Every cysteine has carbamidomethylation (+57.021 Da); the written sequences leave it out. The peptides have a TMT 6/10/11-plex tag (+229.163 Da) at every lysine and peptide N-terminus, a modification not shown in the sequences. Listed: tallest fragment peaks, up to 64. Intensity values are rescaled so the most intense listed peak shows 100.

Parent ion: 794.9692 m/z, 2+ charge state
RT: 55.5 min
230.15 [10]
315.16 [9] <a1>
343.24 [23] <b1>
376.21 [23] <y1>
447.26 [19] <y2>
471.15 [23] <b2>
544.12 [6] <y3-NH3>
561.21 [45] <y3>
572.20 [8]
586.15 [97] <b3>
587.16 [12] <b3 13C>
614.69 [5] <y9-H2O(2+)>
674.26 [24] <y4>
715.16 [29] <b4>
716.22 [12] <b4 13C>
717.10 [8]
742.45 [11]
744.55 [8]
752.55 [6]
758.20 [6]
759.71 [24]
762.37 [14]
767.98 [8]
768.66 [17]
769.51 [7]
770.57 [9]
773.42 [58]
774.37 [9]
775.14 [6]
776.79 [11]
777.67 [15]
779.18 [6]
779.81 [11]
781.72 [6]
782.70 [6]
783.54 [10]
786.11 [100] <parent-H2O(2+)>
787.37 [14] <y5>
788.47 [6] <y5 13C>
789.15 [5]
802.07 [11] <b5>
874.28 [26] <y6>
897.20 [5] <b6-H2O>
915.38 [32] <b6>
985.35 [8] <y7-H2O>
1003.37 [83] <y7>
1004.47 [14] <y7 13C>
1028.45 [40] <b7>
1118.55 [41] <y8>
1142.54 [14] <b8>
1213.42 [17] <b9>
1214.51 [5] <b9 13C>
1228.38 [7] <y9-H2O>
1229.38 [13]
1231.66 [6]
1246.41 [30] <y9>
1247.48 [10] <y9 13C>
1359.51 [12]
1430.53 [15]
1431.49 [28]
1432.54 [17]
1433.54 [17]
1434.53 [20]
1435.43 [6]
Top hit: IQDESLINAK
Probability: 0.99
Modifications: only the fixed ones | Calculated monoisotopic mass: 1587.9238 Da | Precursor mass error: +0.1 ppm | Intensity explained: 66% | Bonds covered: 9 of 9 | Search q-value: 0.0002 | Protein's organism: Mus musculus | Neutral mass: 1587.924 Da | Order not shown by the fragments: none

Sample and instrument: The sample material stems from Mus musculus. Cleaved with trypsin. Spectra were acquired by CID fragmentation. Fragment m/z values are accurate only to about 0.5.